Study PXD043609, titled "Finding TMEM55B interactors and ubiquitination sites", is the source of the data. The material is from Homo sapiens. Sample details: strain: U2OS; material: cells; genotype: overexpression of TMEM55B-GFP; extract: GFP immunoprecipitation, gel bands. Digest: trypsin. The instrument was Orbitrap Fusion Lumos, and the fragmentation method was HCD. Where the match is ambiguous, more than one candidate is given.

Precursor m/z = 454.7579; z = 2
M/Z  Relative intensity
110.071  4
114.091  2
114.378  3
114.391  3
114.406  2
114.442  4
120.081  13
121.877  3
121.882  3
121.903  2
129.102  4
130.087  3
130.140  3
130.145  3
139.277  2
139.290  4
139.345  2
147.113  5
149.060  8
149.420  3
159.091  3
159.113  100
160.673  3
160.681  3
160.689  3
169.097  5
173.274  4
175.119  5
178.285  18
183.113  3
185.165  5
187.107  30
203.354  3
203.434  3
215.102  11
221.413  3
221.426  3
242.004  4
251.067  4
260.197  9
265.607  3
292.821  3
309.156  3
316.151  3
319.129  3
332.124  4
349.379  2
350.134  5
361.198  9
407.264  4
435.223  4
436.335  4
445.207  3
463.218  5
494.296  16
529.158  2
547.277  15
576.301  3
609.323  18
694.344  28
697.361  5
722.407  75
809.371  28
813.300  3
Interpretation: SVLDSFLK
Probability correct: 99%
PTMs: none | Elemental formula: C42H69N9O13 | Monoisotopic mass: 907.5015 Da | Matched intensity: 55% | Cleavages seen: 6 of 7 | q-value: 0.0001 | Organism: Homo sapiens | Residues the ladder does not order: S1-V2
Assignments: 159.11: a2 | 722.41: y6 | 187.11: b2 | 609.32: y5 | 494.30: y4 | 120.08: imm. F | 260.20: y2 | 463.22: internal-LDSF | 350.13: internal-DSF | 147.11: y1 | 169.10: b2-H2O | 129.10: y1-H2O | 332.12: internal-DSF-H2O | 407.26: y3 | 316.15: internal-LDS | 130.09: y1-NH3